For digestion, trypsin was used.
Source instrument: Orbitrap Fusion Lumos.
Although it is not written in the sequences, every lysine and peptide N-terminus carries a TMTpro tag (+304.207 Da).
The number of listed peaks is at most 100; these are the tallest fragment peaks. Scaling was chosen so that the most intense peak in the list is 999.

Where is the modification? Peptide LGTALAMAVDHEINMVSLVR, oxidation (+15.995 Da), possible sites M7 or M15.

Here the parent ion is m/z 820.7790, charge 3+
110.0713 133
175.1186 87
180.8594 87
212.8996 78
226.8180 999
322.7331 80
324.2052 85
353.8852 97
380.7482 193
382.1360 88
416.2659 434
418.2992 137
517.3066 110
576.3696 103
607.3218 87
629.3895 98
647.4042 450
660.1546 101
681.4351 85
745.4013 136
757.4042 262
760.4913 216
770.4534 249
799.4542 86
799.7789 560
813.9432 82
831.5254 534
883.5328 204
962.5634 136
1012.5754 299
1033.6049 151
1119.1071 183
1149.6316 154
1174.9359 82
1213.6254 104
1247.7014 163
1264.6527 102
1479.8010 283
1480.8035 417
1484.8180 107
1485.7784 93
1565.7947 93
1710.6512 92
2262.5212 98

The observation of b12(2+) at 757.4042, b8 at 1033.6049 and b10 at 1247.7014 is consistent with M15 and inconsistent with M7. Modification site M15, peptide LGTALAMAVDHEINM(+15.99)VSLVR.

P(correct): 0.99
Peaks accounted for: y1 = 175.1186, y10 = 1213.6254, y10(2+) = 607.3218, b1 = 418.2992, b3 = 576.3696, b4 = 647.4042, b5 = 760.4913, b6 = 831.5254, b7 = 962.5634, b8 = 1033.6049, b10 = 1247.7014, b12(2+) = 757.4042, b13(2+) = 813.9432, y7-64 = 770.4534, y8-64 = 883.5328, y9-64 = 1012.5754, y10-64 = 1149.6316, b4-18 = 629.3895, internal DHE = 382.1360, immonium H = 110.0713